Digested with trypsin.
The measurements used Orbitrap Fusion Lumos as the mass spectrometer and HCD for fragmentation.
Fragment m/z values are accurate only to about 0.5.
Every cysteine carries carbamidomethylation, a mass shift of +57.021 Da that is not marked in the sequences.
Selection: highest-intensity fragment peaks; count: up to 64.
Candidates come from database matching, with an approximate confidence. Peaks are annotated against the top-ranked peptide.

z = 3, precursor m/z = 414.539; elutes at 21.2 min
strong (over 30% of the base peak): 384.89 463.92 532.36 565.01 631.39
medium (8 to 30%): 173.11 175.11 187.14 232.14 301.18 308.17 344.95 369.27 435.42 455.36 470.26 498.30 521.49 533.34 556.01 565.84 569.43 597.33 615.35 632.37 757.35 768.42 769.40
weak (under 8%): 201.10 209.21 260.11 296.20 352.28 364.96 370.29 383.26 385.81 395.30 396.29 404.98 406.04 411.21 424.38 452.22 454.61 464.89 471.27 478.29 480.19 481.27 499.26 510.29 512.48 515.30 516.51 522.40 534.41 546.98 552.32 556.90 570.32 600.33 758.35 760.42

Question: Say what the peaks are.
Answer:
173.11: a2
175.11: y1
187.14: b4^2+
201.10: b2
232.14: y2
369.27: y3
370.29: y3 iso1
384.89: y6^2+
435.42: y7^2+
463.92: y8^2+
515.30: y4-NH3
521.49: y9^2+
532.36: y4
533.34: y4 iso1
565.01: y10^2+
631.39: y5
632.37: y5 iso1
768.42: y6
769.40: y6 iso1

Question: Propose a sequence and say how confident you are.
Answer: {"ISDGTHVYHGR": "99%"}

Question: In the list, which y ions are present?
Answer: y1, y2, y3, y4, y5, y6, y7, y8, y9 and y10.

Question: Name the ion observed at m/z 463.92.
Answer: For m/z 463.92, the assignment is y8^2+: the last 8 residues (GTHVYHGR), charge 2+.

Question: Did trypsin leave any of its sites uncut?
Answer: No.

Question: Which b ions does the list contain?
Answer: b2 and b4.